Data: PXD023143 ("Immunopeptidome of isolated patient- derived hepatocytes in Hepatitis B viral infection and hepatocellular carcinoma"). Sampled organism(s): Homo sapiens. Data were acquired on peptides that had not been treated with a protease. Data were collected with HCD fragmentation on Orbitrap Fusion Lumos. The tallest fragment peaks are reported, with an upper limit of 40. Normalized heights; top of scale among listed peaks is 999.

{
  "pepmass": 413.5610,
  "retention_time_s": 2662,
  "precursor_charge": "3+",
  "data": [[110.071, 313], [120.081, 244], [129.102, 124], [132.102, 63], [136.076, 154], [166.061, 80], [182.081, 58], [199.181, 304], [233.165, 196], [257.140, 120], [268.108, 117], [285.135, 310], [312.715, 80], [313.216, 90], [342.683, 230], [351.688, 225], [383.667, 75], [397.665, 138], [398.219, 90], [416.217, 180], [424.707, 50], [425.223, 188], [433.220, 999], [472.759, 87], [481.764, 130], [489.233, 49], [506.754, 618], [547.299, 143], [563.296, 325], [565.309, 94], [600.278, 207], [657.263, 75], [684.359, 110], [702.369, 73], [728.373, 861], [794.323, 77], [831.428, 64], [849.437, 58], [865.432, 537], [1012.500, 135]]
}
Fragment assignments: 110.071: immonium H, 120.081: immonium F, 136.076: immonium Y, 182.081: y1, 199.181: a2, 257.140: FH-CO internal, 285.135: FH internal, 398.219: IFH internal, 424.707: y6-NH3(2+), 433.220: y6(2+), 506.754: y7(2+), 547.299: KRFD internal, 563.296: y8(2+), 600.278: y4, 728.373: y5, 865.432: y6, 1012.500: y7
Proposed peptides: {"IIFHKRFDY": 0.99}
Molecular formula: C61H87N15O13; Theoretical neutral mass: 1237.6608 Da; Precursor error: +0.3 ppm; Intensity explained: 68%; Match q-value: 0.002; Source protein: Cytochrome P450 2C9 (CYP2C9, P11712); Observed mass: 1237.661 Da; Order not shown by the fragments: R6-D8